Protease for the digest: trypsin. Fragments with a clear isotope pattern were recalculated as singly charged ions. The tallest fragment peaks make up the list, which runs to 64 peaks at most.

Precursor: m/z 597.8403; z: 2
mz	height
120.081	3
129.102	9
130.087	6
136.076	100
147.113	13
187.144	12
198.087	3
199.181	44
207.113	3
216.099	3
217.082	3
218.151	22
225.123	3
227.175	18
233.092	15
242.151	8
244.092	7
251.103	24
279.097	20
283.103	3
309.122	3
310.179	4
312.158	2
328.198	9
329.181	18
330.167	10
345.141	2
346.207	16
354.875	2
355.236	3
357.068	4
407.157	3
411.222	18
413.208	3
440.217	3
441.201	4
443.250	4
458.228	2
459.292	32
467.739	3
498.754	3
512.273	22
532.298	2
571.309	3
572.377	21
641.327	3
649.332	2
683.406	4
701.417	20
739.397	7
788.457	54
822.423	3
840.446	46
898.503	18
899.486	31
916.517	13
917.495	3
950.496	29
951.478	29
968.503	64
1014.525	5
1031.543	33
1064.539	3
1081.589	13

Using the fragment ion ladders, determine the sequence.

At charge 2+, a precursor m/z of 597.8403 gives a neutral mass of 1193.666 Da.

For the y series, read from the C-terminus and start from water plus a proton (19.018):
y1 147.113: +128.095 = K
y2 310.179: +163.066 = Y
y3 411.222: +101.043 = T
y4 512.273: +101.051 = T
y6 739.397: +227.124 = perhaps A + R, or L/I + N, or Q + V (order unknown)
y7 840.446: +101.049 = T
y8 968.503: +128.057 = Q
y9 1081.589: +113.086 = L/I
From the last y ion to the whole peptide (MH+): 113.08 = L/I

Stepping through the b ions from the N-terminus, beginning from a proton (1.007):
b2 227.175: +226.168 = maybe L/I + L/I
b3 355.236: +128.061 = Q
b 683.406: +328.170 = residues left unassigned

Combined: LLQT(227.124 Da)TTYK. These steps give only the mass of each gap. Leu and Ile weigh the same, so both are written L.

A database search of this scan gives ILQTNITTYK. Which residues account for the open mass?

Gap 227.124 -> NI (227.127)
The whole peptide comes to 1193.666 Da, against 1193.666 measured.

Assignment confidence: 99%
Annotation:
| m/z | ion |
|---|---|
| 129.102 | y1-H2O+ |
| 130.087 | y1-NH3+ |
| 136.076 | immonium Y |
| 147.113 | y1+ |
| 198.087 | int. TN-H2O |
| 199.181 | a2+ |
| 216.099 | int. TN |
| 227.175 | b2+ |
| 242.151 | int. LQ |
| 310.179 | y2+ |
| 329.181 | int. TNI |
| 355.236 | b3+ |
| 411.222 | y3+ |
| 512.273 | y4+ |
| 532.298 | y9-H2O++ |
| 683.406 | b6+ |
| 739.397 | y6+ |
| 840.446 | y7+ |
| 950.496 | y8-H2O+ |
| 951.478 | y8-NH3+ |
| 968.503 | y8+ |
| 1031.543 | b9-NH3+ |
| 1081.589 | y9+ |